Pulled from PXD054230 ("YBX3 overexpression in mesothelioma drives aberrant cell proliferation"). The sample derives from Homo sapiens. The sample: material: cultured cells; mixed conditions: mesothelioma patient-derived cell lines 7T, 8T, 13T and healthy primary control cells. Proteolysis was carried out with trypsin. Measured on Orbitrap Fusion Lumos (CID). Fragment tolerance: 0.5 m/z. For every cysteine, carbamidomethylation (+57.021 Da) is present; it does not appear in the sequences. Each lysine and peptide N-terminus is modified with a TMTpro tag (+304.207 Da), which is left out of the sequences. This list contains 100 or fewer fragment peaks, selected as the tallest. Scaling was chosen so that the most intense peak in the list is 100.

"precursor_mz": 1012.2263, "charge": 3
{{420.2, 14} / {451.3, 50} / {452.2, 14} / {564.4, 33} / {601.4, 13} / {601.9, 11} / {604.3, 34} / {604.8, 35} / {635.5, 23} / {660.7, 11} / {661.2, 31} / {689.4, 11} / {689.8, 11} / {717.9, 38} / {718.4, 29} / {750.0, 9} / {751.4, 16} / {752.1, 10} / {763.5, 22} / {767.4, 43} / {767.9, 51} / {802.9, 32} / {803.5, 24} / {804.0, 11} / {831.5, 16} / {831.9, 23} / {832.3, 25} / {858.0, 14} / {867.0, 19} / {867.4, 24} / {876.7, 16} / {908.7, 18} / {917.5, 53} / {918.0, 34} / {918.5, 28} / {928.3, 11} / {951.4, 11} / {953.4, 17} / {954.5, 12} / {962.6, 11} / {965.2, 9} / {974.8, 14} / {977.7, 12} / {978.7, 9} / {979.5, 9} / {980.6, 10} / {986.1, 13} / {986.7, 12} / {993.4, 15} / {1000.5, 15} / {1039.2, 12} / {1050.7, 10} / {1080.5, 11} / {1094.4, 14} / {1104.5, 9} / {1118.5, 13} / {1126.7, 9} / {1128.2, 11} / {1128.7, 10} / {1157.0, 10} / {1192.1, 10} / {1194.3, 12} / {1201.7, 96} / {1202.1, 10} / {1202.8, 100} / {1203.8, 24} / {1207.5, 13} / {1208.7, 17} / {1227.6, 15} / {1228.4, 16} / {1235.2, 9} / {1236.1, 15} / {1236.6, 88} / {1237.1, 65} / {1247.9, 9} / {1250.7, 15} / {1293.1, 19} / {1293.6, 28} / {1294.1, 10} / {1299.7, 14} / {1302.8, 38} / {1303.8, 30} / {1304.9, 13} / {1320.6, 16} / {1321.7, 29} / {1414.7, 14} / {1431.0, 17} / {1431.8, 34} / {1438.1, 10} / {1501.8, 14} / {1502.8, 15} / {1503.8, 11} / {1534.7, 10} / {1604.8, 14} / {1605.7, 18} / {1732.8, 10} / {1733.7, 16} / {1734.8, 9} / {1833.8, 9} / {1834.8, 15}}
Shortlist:
1. DPGENYNLLGGVAGATPEVLQALK, secure, 99%
Modifications: only the fixed ones
Chemical formula: C123[13C]14H222N30[15N]4O42
Matched intensity: 42%
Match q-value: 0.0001
From protein: Arylsulfatase A (ARSA, P15289)
Precursor neutral mass: 3033.657 Da
Fragment matches: 420.2 -> b1, 451.3 -> y1, 452.2 -> y1+i, 564.4 -> y2, 601.4 -> y8^2, 604.3 -> b8^2, 635.5 -> y3, 717.9 -> b11^2, 751.4 -> y12^2, 763.5 -> y4, 767.4 -> b12^2, 802.9 -> b13^2, 831.5 -> b14^2, 858.0 -> y15^2 or b15-H2O^2, 867.0 -> b15^2, 876.7 -> y5, 917.5 -> b16^2, 980.6 -> b6, 1094.4 -> b7, 1104.5 -> y7, 1201.7 -> y8, 1207.5 -> b8, 1236.6 -> b22^2, 1302.8 -> y9, 1303.8 -> y9+i, 1320.6 -> b9, 1431.0 -> y11, 1501.8 -> y12, 1502.8 -> y12+i, 1604.8 -> b13, 1605.7 -> b13+i, 1732.8 -> b15, 1833.8 -> b16